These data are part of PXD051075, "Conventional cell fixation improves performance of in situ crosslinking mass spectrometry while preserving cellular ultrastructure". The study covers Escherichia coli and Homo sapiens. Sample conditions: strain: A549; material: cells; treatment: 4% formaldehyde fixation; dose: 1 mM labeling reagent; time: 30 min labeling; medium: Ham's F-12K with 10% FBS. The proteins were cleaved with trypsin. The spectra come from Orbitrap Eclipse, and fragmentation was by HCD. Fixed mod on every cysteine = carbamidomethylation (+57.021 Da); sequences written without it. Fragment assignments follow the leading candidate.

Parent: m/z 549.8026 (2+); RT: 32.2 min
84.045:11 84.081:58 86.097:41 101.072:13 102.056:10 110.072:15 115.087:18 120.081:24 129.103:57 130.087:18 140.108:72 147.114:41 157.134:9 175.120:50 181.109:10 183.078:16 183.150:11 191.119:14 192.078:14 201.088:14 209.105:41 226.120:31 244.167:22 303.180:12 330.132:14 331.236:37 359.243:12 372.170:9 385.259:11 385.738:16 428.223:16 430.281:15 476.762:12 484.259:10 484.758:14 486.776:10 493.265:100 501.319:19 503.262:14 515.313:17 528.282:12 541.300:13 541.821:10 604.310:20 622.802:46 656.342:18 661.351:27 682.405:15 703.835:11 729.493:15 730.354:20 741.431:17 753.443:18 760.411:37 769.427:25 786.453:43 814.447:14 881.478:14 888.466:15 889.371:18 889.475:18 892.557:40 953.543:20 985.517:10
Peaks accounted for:
147.11	y1
244.17	y2
760.41	y6
888.47	y7
985.52	y8
493.27	y8^2
428.22	b7^2
129.10	y1-H2O
130.09	y1-NH3
484.26	y8-H2O^2
484.76	y8-NH3^2
183.15	a2
541.30	prec-NH3^2
84.05	imm(Q-NH3)
84.08	imm(K-NH3)
86.10	imm(L/I)
101.07	imm(Q)
Top hit: IPQTK[Propionyl]ACPK (probable)
Precursor mass error: +0.3 ppm
Share of listed intensity explained: 34%
Bonds covered: 5 of 8
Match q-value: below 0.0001
Protein's organism: Homo sapiens
Observed mass: 1097.591 Da
Stretches of unproven order: T4-C7